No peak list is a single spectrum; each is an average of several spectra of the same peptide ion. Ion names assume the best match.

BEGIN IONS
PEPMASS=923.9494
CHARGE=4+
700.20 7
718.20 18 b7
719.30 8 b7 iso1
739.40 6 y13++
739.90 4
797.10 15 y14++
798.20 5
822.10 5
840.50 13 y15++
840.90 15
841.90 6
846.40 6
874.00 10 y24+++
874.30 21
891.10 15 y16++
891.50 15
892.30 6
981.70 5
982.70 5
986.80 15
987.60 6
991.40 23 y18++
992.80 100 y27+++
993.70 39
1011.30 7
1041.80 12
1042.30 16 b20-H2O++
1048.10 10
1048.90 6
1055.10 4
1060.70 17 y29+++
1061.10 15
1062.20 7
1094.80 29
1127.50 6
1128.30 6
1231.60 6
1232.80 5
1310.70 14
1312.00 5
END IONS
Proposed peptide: LAEVTGFPC(cam)VPAEDLIEATSDC(cam)GAYVM(ox)VHGALKR
Confidence: fairly confident
Other possibilities: none
Modifications: carbamidomethylation on C9, carbamidomethylation on C22 and oxidation on M27 | Chemical formula: C160H254N42O52S3 | Calculated mass: 3691.7684 Da | Species: Escherichia coli

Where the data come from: The sample is from Escherichia coli. Fragmentation technique: CID. Fragment masses are of low resolution, good to about 0.5 m/z.